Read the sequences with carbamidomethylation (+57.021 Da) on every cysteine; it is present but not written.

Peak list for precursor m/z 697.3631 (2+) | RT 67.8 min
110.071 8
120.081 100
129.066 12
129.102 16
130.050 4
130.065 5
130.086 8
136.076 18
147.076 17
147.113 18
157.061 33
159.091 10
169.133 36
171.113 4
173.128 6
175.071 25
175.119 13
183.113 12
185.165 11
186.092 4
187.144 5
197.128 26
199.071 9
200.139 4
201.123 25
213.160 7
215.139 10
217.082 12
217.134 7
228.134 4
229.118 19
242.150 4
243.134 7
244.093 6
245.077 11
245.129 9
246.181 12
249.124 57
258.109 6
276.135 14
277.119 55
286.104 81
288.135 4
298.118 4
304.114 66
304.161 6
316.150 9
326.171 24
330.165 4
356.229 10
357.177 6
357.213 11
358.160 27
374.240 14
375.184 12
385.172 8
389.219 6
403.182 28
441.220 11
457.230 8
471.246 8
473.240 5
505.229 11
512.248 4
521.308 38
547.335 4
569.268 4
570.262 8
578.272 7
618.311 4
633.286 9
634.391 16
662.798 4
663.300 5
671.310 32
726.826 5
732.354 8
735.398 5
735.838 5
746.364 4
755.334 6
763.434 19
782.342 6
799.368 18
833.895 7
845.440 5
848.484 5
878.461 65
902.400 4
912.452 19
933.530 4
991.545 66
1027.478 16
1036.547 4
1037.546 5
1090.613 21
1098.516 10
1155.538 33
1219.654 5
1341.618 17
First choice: SSEVIDEIFQVK, probability 0.99
Molecular formula: C62H100N14O22 | Mass error: -1.4 ppm | Backbone bonds with an ion: 10 of 11 | Precursor neutral mass: 1392.712 Da
What each peak is: 120.081 is imm F; 129.102 is y1-H2O; 130.086 is y1-NH3; 147.076 is a2; 147.113 is y1; 157.061 is b2-H2O; 175.071 is b2; 185.165 is internal-VI-CO; 199.071 is internal-SE-H2O; 200.139 is internal-QV-CO; 201.123 is internal-EV-CO; 213.160 is internal-VI; 215.139 is internal-EI-CO; 217.082 is internal-SE; 228.134 is internal-QV; 229.118 is internal-EV; 243.134 is internal-EI; 245.077 is internal-DE; 246.181 is y2; 276.135 is internal-FQ; 286.104 is b3-H2O; 304.114 is b3; 316.150 is internal-SEV; 356.229 is y3-H2O; 357.213 is y3-NH3; 358.160 is internal-IDE; 374.240 is y3; 375.184 is a4; 385.172 is b4-H2O; 389.219 is internal-IFQ; 403.182 is b4; 457.230 is internal-EVID; 471.246 is internal-IDEI; 505.229 is internal-DEIF; 521.308 is y4; 634.391 is y5; 763.434 is y6; 878.461 is y7; 991.545 is y8; 1090.613 is y9; 1219.654 is y10

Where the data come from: Proteolysis: trypsin. Instrument: Orbitrap Exploris 480 (fragmentation by HCD).